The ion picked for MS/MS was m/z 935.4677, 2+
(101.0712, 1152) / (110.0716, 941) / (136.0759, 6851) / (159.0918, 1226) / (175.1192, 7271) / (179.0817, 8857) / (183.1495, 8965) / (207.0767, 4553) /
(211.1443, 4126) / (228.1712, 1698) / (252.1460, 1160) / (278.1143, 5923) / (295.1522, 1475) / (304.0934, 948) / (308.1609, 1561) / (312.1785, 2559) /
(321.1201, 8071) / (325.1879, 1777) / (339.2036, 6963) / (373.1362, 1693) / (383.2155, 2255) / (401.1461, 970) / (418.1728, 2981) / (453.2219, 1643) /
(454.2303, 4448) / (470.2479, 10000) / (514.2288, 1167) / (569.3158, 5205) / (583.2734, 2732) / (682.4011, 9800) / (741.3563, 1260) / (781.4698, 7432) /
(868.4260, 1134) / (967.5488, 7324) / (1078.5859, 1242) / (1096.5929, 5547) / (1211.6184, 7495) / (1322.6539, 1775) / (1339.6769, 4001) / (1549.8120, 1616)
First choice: (+43.01)-YNPLQDEWVLVSAHR 99%
Calculated mass: 1868.9169 Da
Error: +2.1 ppm
Bonds covered: 14 of 14
Source protein: Galactose-1-phosphate uridylyltransferase (GALT, P07902)
Protein's organism: Homo sapiens
Measured neutral mass: 1868.921 Da
Fragment annotation:
101.0712 → imm(Q)
110.0716 → imm(H)
136.0759 → imm(Y)
159.0918 → imm(W)
175.1192 → y1
179.0817 → a1
183.1495 → int(PL-CO)
207.0767 → b1
211.1443 → int(PL)
295.1522 → y2-NH3
304.0934 → b2-NH3
312.1785 → y2
321.1201 → b2
325.1879 → int(NPL)
339.2036 → int(PLQ)
373.1362 → int(QDE)
383.2155 → y3
401.1461 → b3-NH3
418.1728 → b3
453.2219 → y4-NH3
454.2303 → int(PLQD)
470.2479 → y4
514.2288 → b4-NH3
569.3158 → y5
583.2734 → int(PLQDE)
682.4011 → y6
781.4698 → y7
967.5488 → y8
1078.5859 → y9-H2O
1096.5929 → y9
1211.6184 → y10
1322.6539 → y11-NH3
1339.6769 → y11
1549.8120 → y13

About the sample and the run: Species: Homo sapiens. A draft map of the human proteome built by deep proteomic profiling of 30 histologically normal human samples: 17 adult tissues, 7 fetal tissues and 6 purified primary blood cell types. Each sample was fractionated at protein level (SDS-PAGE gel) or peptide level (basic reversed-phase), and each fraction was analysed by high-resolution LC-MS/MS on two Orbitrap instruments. Recorded for this sample: clinical group: histologically normal; time: adult; material: CD4+ T cells; extract: basic reversed-phase peptide fractionation; method: basic reversed-phase fractionation, LTQ Orbitrap Velos; fraction: 19. Digestion protease: trypsin. Fragmentation technique: HCD.